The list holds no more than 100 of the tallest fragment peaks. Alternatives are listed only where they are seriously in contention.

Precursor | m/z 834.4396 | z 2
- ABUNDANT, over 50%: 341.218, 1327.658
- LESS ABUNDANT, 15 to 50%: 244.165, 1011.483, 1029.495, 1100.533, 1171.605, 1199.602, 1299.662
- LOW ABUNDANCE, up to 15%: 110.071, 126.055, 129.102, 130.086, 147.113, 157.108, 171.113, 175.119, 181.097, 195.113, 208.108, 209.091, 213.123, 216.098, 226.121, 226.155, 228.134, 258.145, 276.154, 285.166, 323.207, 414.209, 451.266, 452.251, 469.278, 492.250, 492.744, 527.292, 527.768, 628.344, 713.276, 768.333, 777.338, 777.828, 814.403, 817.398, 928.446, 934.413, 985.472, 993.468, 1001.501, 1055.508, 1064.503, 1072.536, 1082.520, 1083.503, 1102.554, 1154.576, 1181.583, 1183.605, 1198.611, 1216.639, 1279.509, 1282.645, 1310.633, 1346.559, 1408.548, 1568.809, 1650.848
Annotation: 129.102 = y1-H2O+ | 130.086 = y1-NH3+ | 147.113 = y1+ | 171.113 = internal AV | 195.113 = internal PP | 216.098 = internal NT | 226.155 = y2-H2O+ | 228.134 = internal VQ | 244.165 = y2+ | 285.166 = b2+ | 323.207 = y3-H2O+ | 341.218 = y3+ | 414.209 = b3+ | 451.266 = y4-H2O+ | 452.251 = y4-NH3+ | 469.278 = y4+ | 527.292 = b4+ | 628.344 = b5+ | 814.403 = b7+ | 928.446 = b8+ | 1001.501 = a9+ | 1011.483 = b9-H2O+ | 1029.495 = b9+ | 1072.536 = a10+ | 1082.520 = b10-H2O+ | 1083.503 = b10-NH3+ | 1100.533 = b10+ | 1171.605 = a11+ | 1181.583 = b11-H2O+ | 1199.602 = b11+ | 1299.662 = a12+ | 1310.633 = b12-NH3+ | 1327.658 = b12+
Likeliest peptide: RQELTGENTAVQPPK
Match confidence: firm
Chemical formula: C70H118N22O25; Error: +0.5 ppm; Backbone bonds with an ion: 12 of 14; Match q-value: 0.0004; Residues the ladder does not order: R1-Q2, G6-E7

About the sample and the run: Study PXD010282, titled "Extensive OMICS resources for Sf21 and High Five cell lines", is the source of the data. The study's record names Spodoptera frugiperda and Trichoplusia ni. Sample conditions: strain: Sf21; material: cells; extract: tryptic peptides, high pH reversed-phase prefractionated; method: MaxQuant Andromeda peak list, HCD FTMS. enzyme=trypsin. Multiply charged fragments may be listed at their singly charged m/z, since the data were charge-deconvoluted.